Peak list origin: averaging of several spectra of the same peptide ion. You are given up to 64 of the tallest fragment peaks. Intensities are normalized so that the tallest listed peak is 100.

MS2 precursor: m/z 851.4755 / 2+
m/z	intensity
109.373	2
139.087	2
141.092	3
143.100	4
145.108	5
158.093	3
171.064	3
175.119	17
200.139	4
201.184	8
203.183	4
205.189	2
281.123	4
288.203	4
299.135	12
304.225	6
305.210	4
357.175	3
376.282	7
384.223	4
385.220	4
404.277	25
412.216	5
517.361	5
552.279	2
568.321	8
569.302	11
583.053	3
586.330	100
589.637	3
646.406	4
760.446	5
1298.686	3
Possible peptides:
1. [iTRAQ8plex]-VLENLGADPSNIR (99%)
Mods: an iTRAQ 8-plex tag on the N-terminus
Chemical formula: C66[13C]7H124N21[15N]O24
Theoretical neutral mass: 1700.9364 Da
Explained intensity: 80%
Cleavages seen: 7 of 12
Residues the ladder does not order: L5-D8, P9-N11
Ion assignments: y1 +R = 175.12 | y2 +I = 288.20 | y5 +PSN = 586.33 | y12 = 1298.69 | b1 +[iTRAQ8plex]-V = 404.28 | b2 +L = 517.36 | b3 +E = 646.41 | b4 +N = 760.45 | y1-NH3 = 158.09 | y3-NH3 = 385.22 | y5-H2O = 568.32 | y5-NH3 = 569.30 | a1 = 376.28 | internal-PSN-H2O = 281.12 | internal-PSN = 299.14 | internal-LEN = 357.18 | internal-PSNI = 412.22 | tag ion = 305.21

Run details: Biological source: Arabidopsis thaliana. Fragmented using HCD.